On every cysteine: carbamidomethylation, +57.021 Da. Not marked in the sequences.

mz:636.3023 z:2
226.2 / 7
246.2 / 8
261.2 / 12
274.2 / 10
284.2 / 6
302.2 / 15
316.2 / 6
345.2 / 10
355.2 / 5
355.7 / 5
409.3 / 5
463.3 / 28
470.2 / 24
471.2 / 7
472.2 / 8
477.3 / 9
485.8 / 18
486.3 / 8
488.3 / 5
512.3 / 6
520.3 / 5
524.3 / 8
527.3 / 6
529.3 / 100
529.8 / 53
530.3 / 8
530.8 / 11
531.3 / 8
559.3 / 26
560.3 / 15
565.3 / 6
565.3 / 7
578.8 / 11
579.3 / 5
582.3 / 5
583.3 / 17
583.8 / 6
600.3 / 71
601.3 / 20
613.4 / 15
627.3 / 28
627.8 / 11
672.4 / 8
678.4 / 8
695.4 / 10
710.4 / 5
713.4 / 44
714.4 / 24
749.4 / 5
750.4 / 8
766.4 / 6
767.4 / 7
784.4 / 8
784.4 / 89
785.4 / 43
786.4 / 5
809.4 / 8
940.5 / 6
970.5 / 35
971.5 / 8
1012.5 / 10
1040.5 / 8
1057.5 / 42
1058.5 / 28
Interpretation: DVSWALHSDNK, probability 0.99
Mods: none; Molecular formula: C55H82N16O19; Backbone bonds with an ion: 8 of 10; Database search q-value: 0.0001; From protein: Regulator of V-ATPase in vacuolar membrane protein 1 (RAV1, P47104); Location: 905-915; Organism: Saccharomyces cerevisiae; Precursor neutral mass: 1270.590 Da; Order taken from the database: S8-D9, N10-K11
Labelled peaks:
261.2,y2
274.2,a3
284.2,b3-H2O
302.2,b3
463.3,y4
470.2,b4-H2O
485.8,y8++
488.3,b4
529.3,y9++
559.3,b5
578.8,y10++
582.3,y5-H2O
583.3,y5-NH3
600.3,y5
601.3,y5 isotope
627.3,parent-H2O++
672.4,b6
695.4,y6-H2O
713.4,y6
714.4,y6 isotope
766.4,y7-H2O
767.4,y7-NH3
784.4,y7
785.4,y7 isotope
809.4,b7
970.5,y8
971.5,y8 isotope
1040.5,y9-NH3
1057.5,y9
1058.5,y9 isotope

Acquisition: Sample: Saccharomyces cerevisiae. The sample: strain: BY4741; material: isolated vacuoles; genotype: vps35 deletion; time: stationary phase. Peptides were produced with trypsin as the protease. MS2 resolution: low (0.5 m/z tolerance).